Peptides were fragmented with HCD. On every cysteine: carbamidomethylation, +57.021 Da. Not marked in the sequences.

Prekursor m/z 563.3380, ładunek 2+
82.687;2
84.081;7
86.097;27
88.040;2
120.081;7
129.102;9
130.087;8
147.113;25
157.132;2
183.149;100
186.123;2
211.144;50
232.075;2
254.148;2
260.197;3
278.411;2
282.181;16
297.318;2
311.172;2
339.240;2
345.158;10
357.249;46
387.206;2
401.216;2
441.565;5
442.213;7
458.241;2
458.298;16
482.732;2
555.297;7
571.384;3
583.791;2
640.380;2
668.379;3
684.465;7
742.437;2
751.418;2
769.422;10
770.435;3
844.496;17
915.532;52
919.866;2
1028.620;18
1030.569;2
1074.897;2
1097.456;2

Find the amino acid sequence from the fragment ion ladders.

With a charge of 2+, the precursor at m/z 563.3380 amounts to 1124.661 Da as a neutral molecule.

The y ions, taken from the C-terminus, build up from water plus a proton (19.018):
y1 147.113: +128.095 = K
y2 260.197: +113.084 = L/I
y3 357.249: +97.052 = P
y4 458.298: +101.049 = T
y5 571.384: +113.086 = L/I
y6 684.465: +113.081 = L/I
y7 844.496: +160.031 = C(+57.02)
y8 915.532: +71.036 = A
y9 1028.620: +113.088 = L/I
MH+ exceeds the last y ion by 97.05, corresponding to P

b ladder from the N-terminus, baseline proton = 1.007:
b2 211.144: +210.137 = a gap consistent with L/I + P
b3 282.181: +71.037 = A
b4 442.213: +160.032 = C(+57.02)
b5 555.297: +113.084 = L/I
b6 668.379: +113.082 = L/I
b7 769.422: +101.043 = T
Between the last b ion and the whole peptide (MH+ - H2O): 338.24 = a gap, left open

Spectrum assigned to PLACLLTPLK (calc. 1124.663 Da). These steps cannot tell L from I.

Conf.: confident
Fragment assignments: Imm-K-NH3 (84.081) | Imm-L/I (86.097) | y1-H2O (129.102) | y1-NH3 (130.087) | y1 (147.113) | a2 (183.149) | b2 (211.144) | internal-AC (232.075) | y2 (260.197) | b3 (282.181) | y3-H2O (339.240) | internal-LAC (345.158) | y3 (357.249) | internal-CLL (387.206) | b4 (442.213) | internal-LACL (458.241) | y4 (458.298) | b5 (555.297) | y5 (571.384) | b6 (668.379) | y6 (684.465) | b7-H2O (751.418) | b7 (769.422) | y7 (844.496) | y8 (915.532) | y9 (1028.620)